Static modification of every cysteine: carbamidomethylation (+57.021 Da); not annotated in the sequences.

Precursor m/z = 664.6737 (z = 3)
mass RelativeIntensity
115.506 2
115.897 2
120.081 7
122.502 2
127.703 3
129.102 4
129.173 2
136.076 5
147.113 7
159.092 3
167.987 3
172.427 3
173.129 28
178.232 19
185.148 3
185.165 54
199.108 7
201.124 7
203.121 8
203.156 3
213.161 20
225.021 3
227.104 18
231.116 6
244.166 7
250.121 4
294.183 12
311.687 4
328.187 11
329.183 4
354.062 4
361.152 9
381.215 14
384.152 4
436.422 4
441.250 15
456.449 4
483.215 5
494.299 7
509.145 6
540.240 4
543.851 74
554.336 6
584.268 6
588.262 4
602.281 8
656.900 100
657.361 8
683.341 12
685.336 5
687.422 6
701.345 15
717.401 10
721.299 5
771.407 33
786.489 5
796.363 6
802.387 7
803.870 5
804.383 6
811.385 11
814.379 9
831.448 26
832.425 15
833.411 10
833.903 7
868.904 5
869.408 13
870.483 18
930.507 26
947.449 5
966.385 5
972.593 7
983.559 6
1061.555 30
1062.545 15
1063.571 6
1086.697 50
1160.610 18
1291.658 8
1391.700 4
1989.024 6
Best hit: SLDGTQVMVMVNYIFFK
Est. probability: 99%
Molecular formula: C92H142N20O25S2
Error: +4.8 ppm
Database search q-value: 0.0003
Observed mass: 1990.999 Da
Order not fixed by the main ion series: S1-L2, D3-Q6
Fragment matches: 1061.555 -> y8; 173.129 -> a2; 831.448 -> y6; 930.507 -> y7; 1160.610 -> y9; 701.345 -> b7; 441.250 -> y3; 683.341 -> b7-H2O; 294.183 -> y2; 717.401 -> y5; 814.379 -> b8-H2O; 1291.658 -> y10; 602.281 -> b6; 120.081 -> F immonium; 147.113 -> y1; 201.124 -> b2; 584.268 -> b6-H2O; 554.336 -> y4; 136.076 -> Y immonium; 329.183 -> internal-TQV; 129.102 -> y1-H2O

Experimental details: Digestion enzyme: trypsin. Recorded with HCD fragmentation (instrument: Orbitrap Fusion Lumos).